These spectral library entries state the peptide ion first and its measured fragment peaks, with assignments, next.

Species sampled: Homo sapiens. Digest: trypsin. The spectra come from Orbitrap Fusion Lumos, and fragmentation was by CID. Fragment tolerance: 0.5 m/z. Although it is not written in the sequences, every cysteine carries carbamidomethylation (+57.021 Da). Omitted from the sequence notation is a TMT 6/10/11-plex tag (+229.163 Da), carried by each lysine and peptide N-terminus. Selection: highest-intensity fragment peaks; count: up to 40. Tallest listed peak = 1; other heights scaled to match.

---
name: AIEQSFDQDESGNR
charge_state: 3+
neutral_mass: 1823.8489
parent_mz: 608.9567
m_z: [294.2,298.2,346.2,371.0,380.0,381.3,414.4,433.3,444.6,445.4,453.5,476.3,511.2,513.7,526.0,534.6,543.5,544.4,558.3,562.3,576.3,591.4,592.1,597.6,598.3,632.8,671.5,672.5,677.3,678.3,697.4,740.6,741.5,758.5,759.5,835.8,905.6,906.6,920.5,921.5]
y: [0.25,0.42,0.31,0.47,0.23,0.59,0.22,0.57,0.90,0.27,0.23,0.31,0.37,0.22,0.28,0.46,0.29,0.23,0.25,0.42,0.91,0.81,0.22,1.00,0.63,0.39,0.42,0.32,0.66,0.28,0.44,0.63,0.29,0.48,0.37,0.23,0.38,0.41,0.44,0.45]
ion: [null,null,"y3",null,"b5++",null,"b2","y4",null,null,"b6++",null,"b7++",null,null,"y9++","b3",null,null,"y5",null,null,null,null,null,null,"b4",null,"y6","y6 iso1",null,"b11++",null,"b5",null,null,"b6",null,"y8",null]
Match confidence: 99%

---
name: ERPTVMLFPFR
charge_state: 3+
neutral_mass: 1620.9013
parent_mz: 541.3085
m_z: [175.1,217.2,258.2,376.3,392.8,402.3,419.3,458.4,472.3,473.4,491.4,515.1,521.1,523.2,526.0,526.8,529.0,532.3,535.4,566.4,588.5,602.4,623.6,651.0,678.5,679.5,696.5,710.6,724.6,732.7,733.7,734.5,795.5,810.5,853.5,909.5,926.6,1056.7,1107.7,1203.7]
y: [0.12,0.06,0.07,0.13,0.11,0.12,0.21,0.06,0.19,0.06,0.08,0.15,0.07,0.16,0.06,0.42,0.39,0.09,0.19,0.35,0.13,1.00,0.06,0.31,0.06,0.26,0.12,0.16,0.47,0.43,0.25,0.19,0.12,0.23,0.06,0.06,0.06,0.07,0.09,0.08]
ion: ["y1",null,"b2++",null,null,"y3-NH3","y3",null,"b6++",null,null,null,null,null,null,null,"b7++",null,"parent-H2O+++","y4",null,"b8++","y10-H2O++","b9++",null,"y5","b4-NH3",null,"b10++",null,null,null,"b5-NH3","y6",null,"y7","b6-NH3","b7","y9","b8"]
Match confidence: 99%

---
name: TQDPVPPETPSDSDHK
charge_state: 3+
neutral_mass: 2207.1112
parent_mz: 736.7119
m_z: [376.4,425.3,508.1,513.4,558.6,574.4,575.4,612.4,613.4,671.5,672.5,691.2,704.5,705.4,706.6,710.8,711.5,715.6,719.8,720.5,722.5,725.2,728.1,742.5,743.5,770.5,771.5,799.1,809.3,818.5,917.5,926.4,927.4,1014.5,1015.6,1093.6,1094.7,1194.7,1195.6,1342.7]
y: [0.05,0.07,0.21,0.11,0.16,0.29,0.10,0.03,0.04,0.07,0.03,0.30,0.04,0.04,0.03,0.09,0.17,0.16,0.46,1.00,0.04,0.07,0.05,0.07,0.03,0.67,0.41,0.06,0.03,0.14,0.05,0.05,0.03,0.13,0.09,0.04,0.04,0.04,0.06,0.04]
ion: ["y1",null,"y7++","y2","y8++","b3","b3 iso1",null,null,null,null,null,null,null,null,null,null,"y4","y11++",null,null,null,null,"a5",null,"b5","b5 iso1",null,null,null,"y6",null,null,"y7","y7 iso1","b8",null,"b9",null,null]
Match confidence: 99%

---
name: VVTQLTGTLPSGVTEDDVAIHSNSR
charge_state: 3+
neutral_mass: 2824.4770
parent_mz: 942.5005
m_z: [436.5,456.0,463.3,506.5,563.1,600.3,601.3,657.5,672.6,713.5,770.6,771.6,784.5,785.5,801.4,833.7,842.8,871.6,872.6,883.6,899.3,1011.7,1012.7,1029.7,1030.7,1113.6,1114.7,1124.8,1125.8,1142.8,1143.7,1182.6,1242.6,1326.8,1343.7,1344.7,1483.9,1683.9,1684.9,1685.9]
y: [0.16,0.10,0.17,0.21,0.13,0.56,0.16,0.26,0.10,0.23,0.29,0.11,0.35,0.14,0.13,0.14,1.00,0.17,0.11,0.12,0.14,0.29,0.19,0.34,0.18,0.16,0.11,0.51,0.37,0.56,0.43,0.25,0.10,0.11,0.29,0.30,0.10,0.45,0.62,0.10]
ion: ["b6++",null,"y4",null,null,"y5","y5 iso1","b4","y12++","y6","b5","b5 iso1","y7","y7 iso1",null,null,"y16++","b6","b6 iso1","y8","y17++","b8-H2O","b8-H2O iso1","b8","b8 iso1","y10","y10 iso1","b9-H2O","b9-H2O iso1","b9","b9 iso1","b21++","y11",null,"y12","y12 iso1",null,"y16",null,null]
Match confidence: 99%

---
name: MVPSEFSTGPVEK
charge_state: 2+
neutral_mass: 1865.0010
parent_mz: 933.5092
m_z: [333.3,361.3,376.3,432.4,460.3,461.3,505.3,701.5,702.5,754.0,758.5,759.5,773.5,774.4,859.6,860.6,898.1,903.9,912.1,916.1,920.6,921.6,925.2,946.5,947.6,1093.7,1094.7,1109.6,1389.8,1406.8,1407.8,1408.7,1491.8,1506.9,1637.9,1709.0,1709.9,1710.9,1711.9,1712.9]
y: [0.05,0.22,0.09,0.08,0.33,0.10,0.08,0.07,0.05,0.05,0.12,0.09,0.08,0.07,0.04,0.05,0.28,0.06,0.06,0.05,0.04,0.05,0.08,0.05,0.07,0.07,0.11,0.07,0.05,0.30,1.00,0.07,0.13,0.10,0.05,0.10,0.11,0.06,0.08,0.05]
ion: ["a1","b1","y1","a2","b2","b2 iso1","y2","y4",null,null,"y5",null,"b5",null,"y6",null,null,null,null,null,"b6",null,null,"y7",null,"y8",null,null,"y11-NH3","y11",null,null,null,null,null,null,null,null,null,null]
Match confidence: 99%

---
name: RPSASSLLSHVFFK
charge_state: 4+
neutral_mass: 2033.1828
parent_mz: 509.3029
m_z: [247.1,376.3,385.3,407.4,413.4,416.6,422.6,423.4,446.3,449.7,453.7,455.7,456.7,464.8,488.1,491.2,493.0,494.0,495.3,497.3,498.5,500.4,503.5,521.4,522.4,523.4,524.4,544.3,553.7,555.8,556.5,565.0,619.4,624.5,633.5,669.4,670.4,671.4,682.9,769.5]
y: [0.02,0.13,0.02,0.02,0.32,0.35,0.99,0.04,0.10,0.03,0.04,1.00,0.03,0.03,0.02,0.07,0.04,0.02,0.14,0.04,0.03,0.14,0.02,0.10,0.03,0.35,0.04,0.03,0.06,0.11,0.03,0.49,0.05,0.07,0.43,0.02,0.85,0.14,0.03,0.11]
ion: [null,"y1",null,null,null,null,"b10+++",null,null,null,null,"b11+++ or b7-H2O++",null,"b7++",null,null,null,null,null,null,null,null,null,"b8++",null,"y2","y2 iso1",null,null,"b9-H2O++",null,"b9++",null,null,"b10++",null,"y3","y3 iso1",null,"y4"]
Match confidence: 99%